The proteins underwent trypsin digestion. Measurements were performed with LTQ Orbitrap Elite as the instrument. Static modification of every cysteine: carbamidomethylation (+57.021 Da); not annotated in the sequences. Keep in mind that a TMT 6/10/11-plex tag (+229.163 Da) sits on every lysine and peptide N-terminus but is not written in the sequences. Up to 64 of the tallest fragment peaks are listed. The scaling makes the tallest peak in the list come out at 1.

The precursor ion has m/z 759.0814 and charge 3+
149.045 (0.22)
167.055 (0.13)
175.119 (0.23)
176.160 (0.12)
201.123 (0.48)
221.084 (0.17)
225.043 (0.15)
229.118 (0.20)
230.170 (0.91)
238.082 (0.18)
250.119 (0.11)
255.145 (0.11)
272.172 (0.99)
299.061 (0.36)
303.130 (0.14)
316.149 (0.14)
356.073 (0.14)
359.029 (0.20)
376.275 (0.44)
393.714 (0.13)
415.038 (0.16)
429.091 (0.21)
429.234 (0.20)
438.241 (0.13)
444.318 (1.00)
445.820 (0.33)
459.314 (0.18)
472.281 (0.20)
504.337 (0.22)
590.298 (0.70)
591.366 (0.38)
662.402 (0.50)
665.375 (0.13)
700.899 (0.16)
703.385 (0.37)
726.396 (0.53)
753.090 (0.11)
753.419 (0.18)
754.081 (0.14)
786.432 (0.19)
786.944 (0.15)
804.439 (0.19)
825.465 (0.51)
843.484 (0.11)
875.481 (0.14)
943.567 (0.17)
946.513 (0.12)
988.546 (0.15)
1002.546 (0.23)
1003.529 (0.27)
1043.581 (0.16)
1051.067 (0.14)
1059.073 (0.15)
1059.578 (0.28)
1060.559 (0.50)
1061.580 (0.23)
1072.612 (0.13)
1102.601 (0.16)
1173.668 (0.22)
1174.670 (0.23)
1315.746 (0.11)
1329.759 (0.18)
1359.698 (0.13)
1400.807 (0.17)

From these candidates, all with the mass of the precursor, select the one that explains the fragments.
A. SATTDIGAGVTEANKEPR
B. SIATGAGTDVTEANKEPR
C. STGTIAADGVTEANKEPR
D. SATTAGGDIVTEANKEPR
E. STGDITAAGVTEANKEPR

Option E: STGDITAAGVTEANKEPR.

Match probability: 0.99
Interpreted peaks: 175.119 y1, 272.172 y2, 943.567 y6, 472.281 y6²⁺, 1072.612 y7, 1173.668 y8, 1329.759 y10, 665.375 y10²⁺, 1400.807 y11, 700.899 y11²⁺, 786.944 y13²⁺, 843.484 y14²⁺, 590.298 b4, 703.385 b5, 804.439 b6, 875.481 b7, 946.513 b8, 1003.529 b9, 1102.601 b10, 1002.546 b16²⁺, 1051.067 b17²⁺, 255.145 y2-NH3, 786.432 b6-H2O, 753.090 parent-H2O³⁺, 753.419 parent-NH3³⁺, 230.170 whole tag, 1174.670 y8 M+1